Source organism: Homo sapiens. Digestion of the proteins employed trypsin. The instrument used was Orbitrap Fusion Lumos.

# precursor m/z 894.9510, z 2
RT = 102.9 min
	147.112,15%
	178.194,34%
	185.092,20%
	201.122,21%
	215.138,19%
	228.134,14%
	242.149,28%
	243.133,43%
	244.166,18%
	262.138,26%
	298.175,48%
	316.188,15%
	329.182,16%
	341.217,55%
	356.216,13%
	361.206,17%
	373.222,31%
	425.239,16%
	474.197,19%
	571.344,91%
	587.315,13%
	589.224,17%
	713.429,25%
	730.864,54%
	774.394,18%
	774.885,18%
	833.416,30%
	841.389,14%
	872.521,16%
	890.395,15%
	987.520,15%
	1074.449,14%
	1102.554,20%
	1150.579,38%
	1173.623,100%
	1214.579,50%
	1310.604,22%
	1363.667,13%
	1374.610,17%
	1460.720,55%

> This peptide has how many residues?
Number of residues: 18.

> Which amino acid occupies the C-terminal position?
Lysine (K).

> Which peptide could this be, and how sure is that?
GALSPGGFDDSTLPLVDK
Confidence: 99%

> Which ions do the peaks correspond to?
147.112 y1, 242.149 b3, 262.138 y2, 298.175 internal LSP, 329.182 b4, 361.206 y3, 425.239 internal PLVD, 474.197 internal PGGFD, 571.344 y5, 589.224 internal PGGFDD, 730.864 y14^2, 987.520 y9, 1102.554 y10, 1363.667 y13, 1460.720 y14
Probably co-isolated: IEINFPAEYPFKPPK [z=2] - 243.133 b2, 244.166 y2, 341.217 y3, 356.216 b3, 713.429 y6, 1173.623 y10